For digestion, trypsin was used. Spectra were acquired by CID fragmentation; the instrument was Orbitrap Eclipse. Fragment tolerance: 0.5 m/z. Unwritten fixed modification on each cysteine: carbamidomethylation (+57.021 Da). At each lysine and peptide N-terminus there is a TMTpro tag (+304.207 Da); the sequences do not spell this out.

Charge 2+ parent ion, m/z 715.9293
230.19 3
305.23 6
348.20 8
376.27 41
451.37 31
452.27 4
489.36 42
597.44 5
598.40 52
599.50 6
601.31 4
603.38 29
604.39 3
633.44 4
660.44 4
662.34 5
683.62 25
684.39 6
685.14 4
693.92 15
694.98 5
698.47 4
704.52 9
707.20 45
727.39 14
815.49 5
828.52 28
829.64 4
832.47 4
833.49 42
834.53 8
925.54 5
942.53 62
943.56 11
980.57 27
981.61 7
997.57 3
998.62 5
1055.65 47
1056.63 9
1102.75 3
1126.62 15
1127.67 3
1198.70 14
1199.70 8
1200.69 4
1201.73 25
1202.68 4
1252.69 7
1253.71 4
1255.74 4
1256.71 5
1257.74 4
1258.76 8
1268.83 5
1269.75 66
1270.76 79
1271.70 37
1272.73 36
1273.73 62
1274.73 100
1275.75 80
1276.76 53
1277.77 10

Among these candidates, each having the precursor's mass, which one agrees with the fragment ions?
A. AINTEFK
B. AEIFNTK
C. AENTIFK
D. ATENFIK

Answer A: AINTEFK. b and y ion matches: 12 for A, 4 for B, 6 for C and 4 for D.

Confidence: very strong
Peak assignments:
  348.20 a1
  376.27 b1
  451.37 y1
  452.27 y1 isotope
  489.36 b2
  598.40 y2
  599.50 y2 isotope
  603.38 b3
  604.39 b3 isotope
  704.52 b4
  707.20 parent-H2O++
  727.39 y3
  815.49 b5-H2O
  828.52 y4
  829.64 y4 isotope
  833.49 b5
  834.53 b5 isotope
  925.54 y5-NH3
  942.53 y5
  943.56 y5 isotope
  980.57 b6
  981.61 b6 isotope
  1055.65 y6
  1056.63 y6 isotope